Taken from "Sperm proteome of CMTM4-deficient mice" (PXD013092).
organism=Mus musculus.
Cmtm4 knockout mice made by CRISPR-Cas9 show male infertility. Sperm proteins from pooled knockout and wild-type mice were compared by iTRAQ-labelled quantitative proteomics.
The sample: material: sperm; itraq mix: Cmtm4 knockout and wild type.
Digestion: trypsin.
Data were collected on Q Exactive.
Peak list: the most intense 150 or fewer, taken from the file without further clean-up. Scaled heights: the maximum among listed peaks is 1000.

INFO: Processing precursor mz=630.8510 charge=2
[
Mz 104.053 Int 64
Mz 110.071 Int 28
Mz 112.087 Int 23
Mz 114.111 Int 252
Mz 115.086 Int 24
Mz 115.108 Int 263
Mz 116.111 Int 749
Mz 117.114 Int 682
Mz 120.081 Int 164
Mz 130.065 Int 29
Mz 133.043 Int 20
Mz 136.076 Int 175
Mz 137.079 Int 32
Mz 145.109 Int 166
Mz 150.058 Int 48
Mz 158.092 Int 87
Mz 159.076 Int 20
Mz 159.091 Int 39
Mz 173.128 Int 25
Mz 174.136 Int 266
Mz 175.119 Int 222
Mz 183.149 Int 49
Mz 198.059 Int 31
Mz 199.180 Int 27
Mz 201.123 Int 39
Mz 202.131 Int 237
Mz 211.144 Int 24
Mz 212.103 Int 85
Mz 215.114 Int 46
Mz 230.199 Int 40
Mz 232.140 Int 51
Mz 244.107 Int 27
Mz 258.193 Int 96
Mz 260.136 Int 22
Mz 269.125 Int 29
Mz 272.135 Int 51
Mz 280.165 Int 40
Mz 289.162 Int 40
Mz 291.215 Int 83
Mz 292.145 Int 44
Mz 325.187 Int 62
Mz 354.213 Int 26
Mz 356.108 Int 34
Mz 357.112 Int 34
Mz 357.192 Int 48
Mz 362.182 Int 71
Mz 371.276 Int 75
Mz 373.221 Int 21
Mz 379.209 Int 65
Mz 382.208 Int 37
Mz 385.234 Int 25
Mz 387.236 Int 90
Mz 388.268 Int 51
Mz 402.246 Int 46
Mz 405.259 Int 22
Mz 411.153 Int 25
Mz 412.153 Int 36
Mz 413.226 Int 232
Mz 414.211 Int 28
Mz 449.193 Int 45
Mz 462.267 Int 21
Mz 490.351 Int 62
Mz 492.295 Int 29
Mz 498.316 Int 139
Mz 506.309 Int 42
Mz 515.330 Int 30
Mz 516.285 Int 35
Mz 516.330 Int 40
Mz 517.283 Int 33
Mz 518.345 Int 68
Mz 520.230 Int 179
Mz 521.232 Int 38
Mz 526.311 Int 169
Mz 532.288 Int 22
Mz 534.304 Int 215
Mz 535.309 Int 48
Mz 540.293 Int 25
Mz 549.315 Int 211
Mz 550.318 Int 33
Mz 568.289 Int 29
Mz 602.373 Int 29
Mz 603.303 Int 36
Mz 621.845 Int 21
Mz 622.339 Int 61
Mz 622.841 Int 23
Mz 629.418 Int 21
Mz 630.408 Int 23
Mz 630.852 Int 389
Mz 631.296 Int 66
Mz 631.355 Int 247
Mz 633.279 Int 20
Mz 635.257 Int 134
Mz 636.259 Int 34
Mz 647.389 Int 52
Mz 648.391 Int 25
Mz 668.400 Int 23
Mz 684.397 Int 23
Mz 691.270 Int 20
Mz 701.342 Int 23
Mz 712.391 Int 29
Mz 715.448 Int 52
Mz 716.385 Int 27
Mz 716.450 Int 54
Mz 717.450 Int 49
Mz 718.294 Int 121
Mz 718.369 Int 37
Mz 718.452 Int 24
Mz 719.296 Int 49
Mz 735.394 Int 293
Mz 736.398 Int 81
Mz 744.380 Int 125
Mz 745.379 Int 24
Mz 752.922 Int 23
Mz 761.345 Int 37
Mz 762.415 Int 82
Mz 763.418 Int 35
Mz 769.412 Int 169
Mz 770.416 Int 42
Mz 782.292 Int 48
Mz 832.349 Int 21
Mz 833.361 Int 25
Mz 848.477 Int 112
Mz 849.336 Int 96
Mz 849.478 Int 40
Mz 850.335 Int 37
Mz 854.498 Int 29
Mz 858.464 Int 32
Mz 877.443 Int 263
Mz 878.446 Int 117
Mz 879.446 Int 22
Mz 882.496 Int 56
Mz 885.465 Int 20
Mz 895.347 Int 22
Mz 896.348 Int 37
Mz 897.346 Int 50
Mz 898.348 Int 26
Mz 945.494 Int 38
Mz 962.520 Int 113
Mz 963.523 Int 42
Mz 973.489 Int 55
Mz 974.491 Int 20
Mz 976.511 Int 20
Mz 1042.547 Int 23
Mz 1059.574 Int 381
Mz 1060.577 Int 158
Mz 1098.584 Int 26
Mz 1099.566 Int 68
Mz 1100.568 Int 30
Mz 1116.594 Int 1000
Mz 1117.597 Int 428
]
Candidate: (+144.10)-GPNLWGLFGR
Est. probability: 99%
Runners-up: none in contention
Modifications: an iTRAQ 4-plex tag on the N-terminus
Molecular formula: C57[13C]3H89N16[15N]O13
Theoretical neutral mass: 1259.6897 Da
Explained intensity: 52%
Source protein: Cytochrome c, testis-specific (Cyct, P00015)
Residues: 30-39
Observed mass: 1259.687 Da
Peptide ends: one end was not made by the enzyme
Ion assignments: imm R-NH3 112.087, tag reporter 114.111, tag reporter 115.108, tag reporter 116.111, tag reporter 117.114, imm F 120.081, cleaved tag 145.109, y1-NH3 158.092, imm W 159.091, a1 174.136, y1 175.119, b1 202.131, y2-NH3 215.114, y2 232.140, int. PNL 325.187, int. LWG 357.192, y3-NH3 362.182, y3 379.209, a3 385.234, b3 413.226, int. NLW 414.211, y4 492.295, a4 498.316, b4 526.311, y5-NH3 532.288, y5 549.315, y5 13C 550.318, int. PNLWG 568.289, precursor-H2O^2+ 621.845, precursor-NH3^2+ 622.339, precursor-NH3^2+ 13C 622.841, precursor^2+ 630.852, precursor^2+ 13C 631.355, a5 684.397, b5 712.391, y6-NH3 718.369, y6 735.394, y6 13C 736.398, b6 769.412, b6 13C 770.416, y7 848.477, y7 13C 849.478, a7 854.498, b7 882.496, y8-NH3 945.494, y8 962.520, y8 13C 963.523, y9-NH3 1042.547, y9 1059.574, y9 13C 1060.577